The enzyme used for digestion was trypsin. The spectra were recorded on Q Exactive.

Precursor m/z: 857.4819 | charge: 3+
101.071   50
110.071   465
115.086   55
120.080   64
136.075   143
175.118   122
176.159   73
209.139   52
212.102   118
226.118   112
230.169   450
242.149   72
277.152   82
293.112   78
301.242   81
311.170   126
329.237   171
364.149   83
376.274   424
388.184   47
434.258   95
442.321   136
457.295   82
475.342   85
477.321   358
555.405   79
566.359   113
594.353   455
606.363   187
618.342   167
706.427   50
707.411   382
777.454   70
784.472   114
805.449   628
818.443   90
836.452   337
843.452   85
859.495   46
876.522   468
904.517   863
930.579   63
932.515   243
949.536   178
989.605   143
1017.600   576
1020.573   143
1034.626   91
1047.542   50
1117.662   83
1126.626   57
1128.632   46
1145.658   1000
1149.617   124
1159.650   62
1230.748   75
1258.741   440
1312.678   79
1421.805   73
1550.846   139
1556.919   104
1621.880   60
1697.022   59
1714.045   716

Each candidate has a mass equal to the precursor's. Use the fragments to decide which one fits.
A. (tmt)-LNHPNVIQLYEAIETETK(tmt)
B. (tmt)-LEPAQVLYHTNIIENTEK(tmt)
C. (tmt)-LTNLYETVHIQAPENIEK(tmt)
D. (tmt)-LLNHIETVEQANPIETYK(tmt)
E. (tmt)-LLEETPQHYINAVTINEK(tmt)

A; (tmt)-LNHPNVIQLYEAIETETK(tmt). For the b and y ions, the match counts are 20 for A, 2 for B, 2 for C, 3 for D and 3 for E.

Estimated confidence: 0.99
Labelled peaks:
- 1145.658: b8
- 904.517: b6
- 805.449: b5
- 1017.600: b7
- 876.522: a6
- 110.071: H immonium
- 594.353: b3
- 230.169: cleaved tag
- 1258.741: b9
- 376.274: y1
- 707.411: y4
- 477.321: y2
- 836.452: y5
- 932.515: b14++
- 606.363: y3
- 949.536: y6
- 1020.573: y7
- 136.075: Y immonium
- 989.605: a7
- 1550.846: b11
- 311.170: int(PNV)
- 1149.617: y8
- 212.102: int(PN)
- 566.359: a3
- 818.443: y5-H2O
- 1117.662: a8
- 364.149: int(YEA)
- 457.295: b2
- 277.152: int(LY)
- 1312.678: y9
- 293.112: int(YE)
- 1230.748: a9
- 1421.805: b10
- 242.149: int(IQ)
- 777.454: a5
- 1621.880: b12
- 101.071: Q immonium
- 1128.632: b8-NH3